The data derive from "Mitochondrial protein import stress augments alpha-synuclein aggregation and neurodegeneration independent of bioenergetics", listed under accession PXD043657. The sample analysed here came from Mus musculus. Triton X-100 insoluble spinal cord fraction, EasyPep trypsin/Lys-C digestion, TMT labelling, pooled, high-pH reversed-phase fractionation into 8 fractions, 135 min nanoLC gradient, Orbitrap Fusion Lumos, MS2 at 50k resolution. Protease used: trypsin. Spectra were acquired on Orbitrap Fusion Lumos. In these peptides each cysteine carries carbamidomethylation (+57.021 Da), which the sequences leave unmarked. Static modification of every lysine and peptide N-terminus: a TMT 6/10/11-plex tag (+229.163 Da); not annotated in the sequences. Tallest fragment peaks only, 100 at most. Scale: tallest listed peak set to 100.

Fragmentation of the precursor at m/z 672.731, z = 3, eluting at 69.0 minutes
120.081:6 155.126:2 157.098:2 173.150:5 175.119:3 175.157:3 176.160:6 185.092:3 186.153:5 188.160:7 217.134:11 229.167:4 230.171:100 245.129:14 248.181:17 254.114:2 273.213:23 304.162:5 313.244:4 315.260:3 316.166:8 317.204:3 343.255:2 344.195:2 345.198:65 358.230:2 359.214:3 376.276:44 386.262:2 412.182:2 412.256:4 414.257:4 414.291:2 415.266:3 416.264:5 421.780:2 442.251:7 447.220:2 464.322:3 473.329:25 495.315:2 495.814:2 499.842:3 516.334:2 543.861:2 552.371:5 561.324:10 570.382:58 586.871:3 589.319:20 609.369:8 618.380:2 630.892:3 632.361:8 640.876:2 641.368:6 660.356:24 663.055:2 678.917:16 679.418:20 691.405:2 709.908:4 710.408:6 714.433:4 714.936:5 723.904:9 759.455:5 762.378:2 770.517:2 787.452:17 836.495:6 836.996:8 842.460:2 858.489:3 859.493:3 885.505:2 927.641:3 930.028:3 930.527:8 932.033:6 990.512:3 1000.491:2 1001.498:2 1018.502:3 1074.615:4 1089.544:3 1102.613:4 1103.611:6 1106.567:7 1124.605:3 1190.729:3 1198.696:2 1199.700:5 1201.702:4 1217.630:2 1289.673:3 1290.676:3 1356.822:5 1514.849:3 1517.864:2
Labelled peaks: 230.171 (intact tag), 345.198 (b(1)), 570.382 (y(3)), 376.276 (y(1)), 473.329 (y(2)), 660.356 (b(4)), 589.319 (b(3)), 679.418 (y(9)^2 iso1), 787.452 (int PSSSAK), 678.917 (y(9)^2), 245.129 (int PF), 217.134 (int PF-28), 561.324 (a(3)), 723.904 (b(10)^2), 836.996 (y(12)^2 iso1), 316.166 (int PFA), 632.361 (a(4)), 442.251 (b(2)), 836.495 (y(12)^2), 120.081 (imm F), 552.371 (y(3)-18), 714.936 (y(10)^2 iso1), 1356.822 (y(9)), 414.257 (a(2)), 714.433 (y(10)^2), 185.092 (int PS), 317.204 (a(1)), 927.641 (y(4)), 586.871 (y(7)^2), 1089.544 (b(9)), 1018.502 (b(8)), 990.512 (a(8)), 464.322 (y(4)^2), 499.842 (y(5)^2), 157.098 (int PS-28), 516.334 (int SAK), 1000.491 (b(8)-18)
Best candidate: DPFAPSSSAKPPK
Est. probability: 99%
Close rivals: -
Molecular formula: C84[13C]12H153N18[15N]3O25
Explained intensity: 68%
Bonds covered: 10 of 12
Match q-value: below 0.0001